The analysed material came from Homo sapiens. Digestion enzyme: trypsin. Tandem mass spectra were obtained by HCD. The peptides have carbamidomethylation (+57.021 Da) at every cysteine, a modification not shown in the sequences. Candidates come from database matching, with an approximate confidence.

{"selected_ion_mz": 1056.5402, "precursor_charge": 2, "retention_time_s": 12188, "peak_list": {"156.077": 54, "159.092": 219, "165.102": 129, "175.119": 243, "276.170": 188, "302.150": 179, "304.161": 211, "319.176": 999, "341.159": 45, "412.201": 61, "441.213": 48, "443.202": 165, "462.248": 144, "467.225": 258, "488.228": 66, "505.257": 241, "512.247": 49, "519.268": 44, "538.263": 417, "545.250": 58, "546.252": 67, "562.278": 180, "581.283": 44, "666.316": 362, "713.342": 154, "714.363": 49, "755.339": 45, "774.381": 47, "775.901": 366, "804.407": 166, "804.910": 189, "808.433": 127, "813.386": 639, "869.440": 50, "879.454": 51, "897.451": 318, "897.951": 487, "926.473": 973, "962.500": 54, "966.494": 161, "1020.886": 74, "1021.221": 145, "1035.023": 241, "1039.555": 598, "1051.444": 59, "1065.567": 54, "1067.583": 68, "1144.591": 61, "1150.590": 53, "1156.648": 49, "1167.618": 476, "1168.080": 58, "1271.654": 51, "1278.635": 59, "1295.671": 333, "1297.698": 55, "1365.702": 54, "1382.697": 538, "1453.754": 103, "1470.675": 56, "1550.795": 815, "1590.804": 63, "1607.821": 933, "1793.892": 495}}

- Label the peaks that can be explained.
  175.12 is y1, 304.16 is y2, 467.23 is y3, 538.26 is y4, 666.32 is y5, 813.39 is y6, 926.47 is y7, 1039.56 is y8, 1167.62 is y9, 1295.67 is y10, 1382.70 is y11, 1453.75 is y12, 1550.80 is y13, 775.90 is y13^2, 1607.82 is y14, 804.41 is y14^2, 1793.89 is y15, 897.45 is y15^2, 319.18 is b2, 505.26 is b3, 562.28 is b4, 1150.59 is y9-NH3, 1278.64 is y10-NH3, 1590.80 is y14-NH3, 302.15 is b2-NH3, 488.23 is b3-NH3, 545.25 is b4-NH3, 713.34 is b6-NH3, 341.16 is WGP internal, 412.20 is WGPA internal, 512.25 is PASQQ internal, 159.09 is W immonium, 804.91 is y14^2 iso1, 897.95 is y15^2 iso1

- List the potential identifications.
  [Carbamyl]-FKWGPASQQILFQAYER
Probability correct: 99%

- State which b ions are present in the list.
  b2, b3 and b4.